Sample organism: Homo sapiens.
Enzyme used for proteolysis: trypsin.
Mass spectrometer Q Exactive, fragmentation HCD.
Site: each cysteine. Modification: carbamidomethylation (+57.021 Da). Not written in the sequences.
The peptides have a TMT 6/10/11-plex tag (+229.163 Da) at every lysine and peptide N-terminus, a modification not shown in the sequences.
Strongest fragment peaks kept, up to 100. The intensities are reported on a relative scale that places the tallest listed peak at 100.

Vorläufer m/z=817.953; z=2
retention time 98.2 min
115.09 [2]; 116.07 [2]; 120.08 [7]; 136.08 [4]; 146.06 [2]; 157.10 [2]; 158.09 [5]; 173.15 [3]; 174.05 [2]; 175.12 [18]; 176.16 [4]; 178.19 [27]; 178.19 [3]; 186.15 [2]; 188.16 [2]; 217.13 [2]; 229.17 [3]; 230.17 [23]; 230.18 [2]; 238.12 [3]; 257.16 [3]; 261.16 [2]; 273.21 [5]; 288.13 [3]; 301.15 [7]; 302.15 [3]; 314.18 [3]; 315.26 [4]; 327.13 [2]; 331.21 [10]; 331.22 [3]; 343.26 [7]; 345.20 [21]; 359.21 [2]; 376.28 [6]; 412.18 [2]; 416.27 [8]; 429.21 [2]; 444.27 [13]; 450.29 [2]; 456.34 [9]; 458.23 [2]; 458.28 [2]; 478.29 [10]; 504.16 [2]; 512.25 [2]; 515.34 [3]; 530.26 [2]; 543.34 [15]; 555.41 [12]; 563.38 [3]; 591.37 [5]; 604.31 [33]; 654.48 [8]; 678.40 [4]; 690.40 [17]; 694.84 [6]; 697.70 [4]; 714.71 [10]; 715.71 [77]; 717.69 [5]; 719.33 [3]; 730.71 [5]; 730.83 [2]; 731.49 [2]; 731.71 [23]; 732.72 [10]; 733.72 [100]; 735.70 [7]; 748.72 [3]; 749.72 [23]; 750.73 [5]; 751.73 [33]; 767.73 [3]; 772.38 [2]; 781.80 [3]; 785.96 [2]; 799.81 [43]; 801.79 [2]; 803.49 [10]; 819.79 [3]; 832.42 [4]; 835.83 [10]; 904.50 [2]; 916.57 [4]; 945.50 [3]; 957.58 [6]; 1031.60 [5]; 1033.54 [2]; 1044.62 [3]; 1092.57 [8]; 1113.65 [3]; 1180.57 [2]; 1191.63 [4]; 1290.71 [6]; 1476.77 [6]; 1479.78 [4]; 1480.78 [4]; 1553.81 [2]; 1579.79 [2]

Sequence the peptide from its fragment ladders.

Since the precursor at m/z 817.953 has charge 2+, its neutral mass is 1633.891 Da.

y series (read from the C-terminus; start 19.018, water plus a proton):
y1 175.12: +156.10 = R
y? 331.21: +156.09 = a gap that could be R, or G + V
y? 604.31: +273.10 = a gap that could be C(+57.02) + L/I, or S + W
y? 719.33: +115.02 = D
y? 832.42: +113.09 = L/I
y? 945.50: +113.08 = L/I
y? 1092.57: +147.07 = F
y? 1191.63: +99.06 = V
y? 1290.71: +99.08 = V
Interval from the last y ion to the full peptide (MH+): 344.19 = D with the terminal +229.16

Reading the b ions from the N-terminus, with a proton (1.007) as the start:
b1 345.20: +344.19 = D with the terminal +229.16
b2 444.27: +99.07 = V
b3 543.34: +99.07 = V
b4 690.40: +147.06 = F
b5 803.49: +113.09 = L/I
b6 916.57: +113.08 = L/I
b7 1031.60: +115.03 = D

So far the sequence reads DVVFLLD[273.10 Da][156.09 Da]R, with masses in place of the unread parts. L = Leu or Ile.

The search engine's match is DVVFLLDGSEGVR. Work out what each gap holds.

GSE weighs 273.096, for the gap of 273.10.
GV weighs 156.090, for the gap of 156.09.
Calculated mass 1633.888 Da; observed 1633.891 Da.

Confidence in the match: 99%
Fragment matches: 604.31 y6; 230.17 cleaved tag; 345.20 b1; 175.12 y1; 690.40 b4; 543.34 b3; 444.27 b2; 803.49 b5; 331.21 y3; 1092.57 y10; 416.27 a2; 120.08 immonium F; 1290.71 y12; 1031.60 b7; 158.09 y1-NH3; 1191.63 y11; 832.42 y8; 916.57 b6; 719.33 y7; 314.18 y3-NH3; 515.34 a3; 945.50 y9; 257.16 y2-NH3; 530.26 y5-NH3